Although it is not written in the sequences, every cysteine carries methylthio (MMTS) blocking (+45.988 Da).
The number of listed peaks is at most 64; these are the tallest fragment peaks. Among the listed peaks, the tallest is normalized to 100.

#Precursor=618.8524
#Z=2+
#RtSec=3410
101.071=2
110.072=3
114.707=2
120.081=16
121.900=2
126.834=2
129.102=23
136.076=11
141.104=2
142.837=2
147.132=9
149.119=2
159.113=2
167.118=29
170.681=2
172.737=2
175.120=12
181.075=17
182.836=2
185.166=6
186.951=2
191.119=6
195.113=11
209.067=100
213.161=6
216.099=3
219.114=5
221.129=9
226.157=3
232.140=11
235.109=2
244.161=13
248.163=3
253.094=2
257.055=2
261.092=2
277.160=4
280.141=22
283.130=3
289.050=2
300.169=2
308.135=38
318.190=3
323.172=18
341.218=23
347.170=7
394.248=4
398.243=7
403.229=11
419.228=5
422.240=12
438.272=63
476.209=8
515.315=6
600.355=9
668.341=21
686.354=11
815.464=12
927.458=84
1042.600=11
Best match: [Delta:H(2)C(2)]-APQVYTIPPPK (prob. 90%)
Modifications: an acetaldehyde adduct on the N-terminus
Mass error: -0.9 ppm
Measured neutral mass: 1235.690 Da
Order not fixed by the main ion series: A1-P2, Y5-T6, P9-K11
Ions assigned:
m/z 101.071: immonium Q
m/z 129.102: y1-H2O
m/z 136.076: immonium Y
m/z 167.118: a2
m/z 195.113: b2
m/z 226.157: y2-H2O
m/z 318.190: y6-NH3^2
m/z 323.172: b3
m/z 341.218: y3
m/z 394.248: a4
m/z 422.240: b4
m/z 438.272: y4
m/z 668.341: b6-H2O
m/z 686.354: b6
m/z 815.464: y7
m/z 1042.600: y9

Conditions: Protease used: trypsin. Instrument: LTQ Orbitrap Elite.